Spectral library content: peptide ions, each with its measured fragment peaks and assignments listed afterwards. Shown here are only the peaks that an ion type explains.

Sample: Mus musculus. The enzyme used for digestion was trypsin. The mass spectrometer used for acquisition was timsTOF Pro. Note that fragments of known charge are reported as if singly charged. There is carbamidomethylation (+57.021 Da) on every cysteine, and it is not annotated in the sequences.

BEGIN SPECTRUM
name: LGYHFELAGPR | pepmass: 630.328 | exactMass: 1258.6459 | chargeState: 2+
  Peak m/z  INTENSITY assignment
   273.135          5 internal YH-CO
   285.130          3 internal HF
   301.125          5 internal YH
   400.226          5        y4+
   471.228          5        b4+
   513.305         13        y5+
   536.278          3   y9-H2O++
   545.270         10       y9++
   590.304          5        a5+
   618.299          3        b5+
   621.318          5 parent-H2O++
   625.330          3    y6-NH3+
   642.349         24        y6+
   747.348          5        b6+
   771.394          5    y7-H2O+
   789.422        100        y7+
   926.480         59        y8+
  1089.547          4        y9+
  1146.564         16       y10+
  1259.646         92    parent+
END SPECTRUM
P(correct): 99%

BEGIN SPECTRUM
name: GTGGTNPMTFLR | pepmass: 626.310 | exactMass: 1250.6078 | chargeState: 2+
  Peak m/z  INTENSITY assignment
   435.270          8        y3+
   470.193          6    b6-H2O+
   536.317         11        y4+
   617.312          4 parent-H2O++
   667.352         18        y5+
   747.400          4    y6-NH3+
   764.410        100        y6+
   878.447         14        y7+
   979.507          4        y8+
  1018.498          5    y9-H2O+
  1075.521          5   y10-H2O+
  1093.536          5       y10+
END SPECTRUM
P(correct): 99%

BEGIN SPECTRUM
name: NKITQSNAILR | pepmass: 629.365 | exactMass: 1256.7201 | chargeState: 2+
  Peak m/z  INTENSITY assignment
   271.173          3    y2-NH3+
   356.231         18        b3+
   440.250          6    b4-NH3+
   457.281          4        b4+
   472.324          8        y4+
   673.399         22        y6+
   801.461         23        y7+
   902.504        100        y8+
  1015.589         63        y9+
END SPECTRUM
P(correct): 99%

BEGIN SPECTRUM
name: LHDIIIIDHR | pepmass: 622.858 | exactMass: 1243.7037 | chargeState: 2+
  Peak m/z  INTENSITY assignment
   251.151         10        b2+
   253.092         19 internal HD
   312.178         51        y2+
   342.200         24 internal DII
   366.174         56        b3+
   479.261         35        b4+
   523.257         10    y4-NH3+
   540.291         35        y4+
   592.350         36        b5+
   653.372        100        y5+
   677.431          5        a6+
   705.420          8        b6+
   766.459         66        y6+
   879.542         39        y7+
   977.539          7    y8-NH3+
   978.544          8 y8-NH3+ M+1
   994.568         95        y8+
  1131.629         75        y9+
END SPECTRUM
P(correct): 99%